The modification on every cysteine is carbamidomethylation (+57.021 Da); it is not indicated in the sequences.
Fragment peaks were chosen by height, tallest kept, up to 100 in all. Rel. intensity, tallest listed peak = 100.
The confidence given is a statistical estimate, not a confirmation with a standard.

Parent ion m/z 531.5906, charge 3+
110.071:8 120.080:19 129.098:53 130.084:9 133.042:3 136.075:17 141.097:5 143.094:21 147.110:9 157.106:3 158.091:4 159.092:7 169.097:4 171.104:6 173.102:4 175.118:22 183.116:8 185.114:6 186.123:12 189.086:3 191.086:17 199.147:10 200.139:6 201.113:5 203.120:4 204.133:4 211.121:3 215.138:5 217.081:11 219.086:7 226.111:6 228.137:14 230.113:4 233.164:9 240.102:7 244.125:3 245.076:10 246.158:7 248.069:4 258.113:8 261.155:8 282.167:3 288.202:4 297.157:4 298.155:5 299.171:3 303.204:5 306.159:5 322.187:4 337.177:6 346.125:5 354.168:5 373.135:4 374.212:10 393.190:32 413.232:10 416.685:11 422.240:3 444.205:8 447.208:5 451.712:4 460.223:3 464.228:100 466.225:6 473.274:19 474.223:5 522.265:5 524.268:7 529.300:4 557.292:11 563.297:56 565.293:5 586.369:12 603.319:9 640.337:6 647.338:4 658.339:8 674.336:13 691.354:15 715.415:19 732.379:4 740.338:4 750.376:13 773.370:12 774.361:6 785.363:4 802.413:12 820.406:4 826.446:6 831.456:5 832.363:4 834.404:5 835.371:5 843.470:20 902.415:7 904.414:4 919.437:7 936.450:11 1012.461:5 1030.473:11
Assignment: GKEELTDEQVASMR
Match probability: 0.99
Modifications: none | Calculated monoisotopic mass: 1591.7512 Da | Bonds covered: 11 of 13 | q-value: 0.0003 | From protein: (wild Malaysian banana) hypothetical protein (GSMUA_110100.1, A0A804IL42) | Position in protein: 2-15 | Order taken from the database: G1-K2
Annotated peaks: 175.12 = y_1; 306.16 = y_2; 393.19 = y_3; 464.23 = y_4; 563.30 = y_5; 691.35 = y_6; 820.41 = y_7; 186.12 = b_2; 444.21 = b_4; 557.29 = b_5; 658.34 = b_6; 773.37 = b_7; 902.42 = b_8; 451.71 = b_8^2; 1030.47 = b_9; 158.09 = y_1-17; 447.21 = y_4-17; 674.34 = y_6-17; 337.18 = y_6-18^2; 169.10 = b_2-17; 297.16 = b_3-18; 640.34 = b_6-18; 1012.46 = b_9-18; 529.30 = a_5; 299.17 = internal QVA; 346.13 = internal TDE; 373.14 = internal DEQ

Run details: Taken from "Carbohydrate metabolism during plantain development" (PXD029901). The sample was taken from Musa AAB Group. Fruit pulp proteomes of two plantain banana cultivars were followed from bunch emergence to maturity to study starch and sugar synthesis and breakdown. Five plants per cultivar were sampled repeatedly, one fruit per plant, at successive weeks after bunch emergence (6 to 12 weeks analysed by proteomics), combined with metabolite quantification and flux modelling. Sample details: material: fruit pulp; extract: phenol extraction, ammonium acetate precipitation, tryptic digest. Protein digestion was performed with trypsin. Instrument | Q Exactive.